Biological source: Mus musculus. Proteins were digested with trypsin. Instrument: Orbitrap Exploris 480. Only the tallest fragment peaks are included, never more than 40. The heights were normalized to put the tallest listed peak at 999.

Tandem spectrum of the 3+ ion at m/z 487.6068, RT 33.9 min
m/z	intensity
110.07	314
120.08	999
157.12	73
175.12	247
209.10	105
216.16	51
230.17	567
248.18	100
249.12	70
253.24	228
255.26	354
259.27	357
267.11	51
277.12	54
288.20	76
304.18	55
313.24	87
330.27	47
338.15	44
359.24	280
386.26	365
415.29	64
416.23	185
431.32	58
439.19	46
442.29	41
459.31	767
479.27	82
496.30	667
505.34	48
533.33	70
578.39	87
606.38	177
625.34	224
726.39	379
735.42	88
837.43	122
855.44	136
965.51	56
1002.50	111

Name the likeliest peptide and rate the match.
TK[TMT6plex]FETEHALR
Est. probability: 99%

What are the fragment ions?
175.12 [y1], 288.20 [y2], 359.24 [y3], 496.30 [y4], 625.34 [y5], 726.39 [y6], 855.44 [y7], 1002.50 [y8], 459.31 [b2], 606.38 [b3], 735.42 [b4], 965.51 [b6], 479.27 [y4-NH3], 837.43 [y7-H2O], 442.29 [b2-NH3], 431.32 [a2], 578.39 [a3], 209.10 [internal HA], 249.12 [internal FE-CO], 267.11 [internal EH], 277.12 [internal FE], 338.15 [internal EHA], 439.19 [internal TEHA], 505.34 [internal K[TMT6plex]F], 110.07 [imm H], 120.08 [imm F], 230.17 [tag ion]

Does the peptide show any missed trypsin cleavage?
1, namely after K2.

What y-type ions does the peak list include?
y1, y2, y3, y4, y5, y6, y7 and y8.

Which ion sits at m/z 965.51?
The ion b6 accounts for m/z 965.51: the first 6 residues (TKFETE), charge 1+.

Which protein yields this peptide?
Keratin, type I cytoskeletal 19 (Krt19, P19001), residues 170 to 179.